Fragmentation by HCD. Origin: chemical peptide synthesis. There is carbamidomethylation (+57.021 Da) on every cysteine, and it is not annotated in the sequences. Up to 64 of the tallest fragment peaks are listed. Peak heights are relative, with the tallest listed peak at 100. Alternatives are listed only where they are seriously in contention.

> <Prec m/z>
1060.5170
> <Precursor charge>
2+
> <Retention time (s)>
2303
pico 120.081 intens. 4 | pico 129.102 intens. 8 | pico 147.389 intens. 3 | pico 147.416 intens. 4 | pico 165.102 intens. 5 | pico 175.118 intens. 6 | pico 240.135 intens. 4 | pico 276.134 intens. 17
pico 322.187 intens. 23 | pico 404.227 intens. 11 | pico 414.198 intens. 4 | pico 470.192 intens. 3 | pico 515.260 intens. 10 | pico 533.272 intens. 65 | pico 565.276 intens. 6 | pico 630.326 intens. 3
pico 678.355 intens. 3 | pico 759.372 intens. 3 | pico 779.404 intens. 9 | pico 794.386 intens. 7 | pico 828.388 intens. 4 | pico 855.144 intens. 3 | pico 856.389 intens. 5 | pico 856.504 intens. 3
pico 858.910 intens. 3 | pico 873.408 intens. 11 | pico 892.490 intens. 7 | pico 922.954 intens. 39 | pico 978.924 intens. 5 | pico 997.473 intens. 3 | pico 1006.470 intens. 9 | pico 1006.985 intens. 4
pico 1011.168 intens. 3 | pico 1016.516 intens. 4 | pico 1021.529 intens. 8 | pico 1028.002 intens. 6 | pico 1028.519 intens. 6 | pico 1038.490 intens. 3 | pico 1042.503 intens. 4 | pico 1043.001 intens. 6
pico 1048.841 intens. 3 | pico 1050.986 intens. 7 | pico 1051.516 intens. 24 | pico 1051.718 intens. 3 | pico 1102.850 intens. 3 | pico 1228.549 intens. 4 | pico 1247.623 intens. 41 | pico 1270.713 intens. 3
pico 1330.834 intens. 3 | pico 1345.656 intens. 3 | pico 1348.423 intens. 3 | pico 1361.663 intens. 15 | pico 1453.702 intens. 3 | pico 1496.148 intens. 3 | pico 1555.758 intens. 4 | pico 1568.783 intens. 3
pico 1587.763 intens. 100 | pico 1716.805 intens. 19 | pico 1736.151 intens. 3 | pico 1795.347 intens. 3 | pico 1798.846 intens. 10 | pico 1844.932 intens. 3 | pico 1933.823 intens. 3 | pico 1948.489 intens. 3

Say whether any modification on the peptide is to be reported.
No, none to report.

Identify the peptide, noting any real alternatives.
- FQKEPENPEELTIQDFR	99%

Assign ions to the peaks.
y1	175.118
y2	322.187
y4	565.276
y5	678.355
y6	779.404
y7	892.490
y8	1021.529
y10	1247.623
y11	1361.663
y13	1587.763
y13^2+	794.386
y14	1716.805
y14^2+	858.910
y15^2+	922.954
b2	276.134
b3	404.227
b4	533.272
b5	630.326
b6	759.372
b7	873.408
b10	1228.549
b13	1555.758
b15	1798.846
b4-H2O	515.260
b7-NH3	856.389
precursor-H2O^2+	1051.516
imm. F	120.081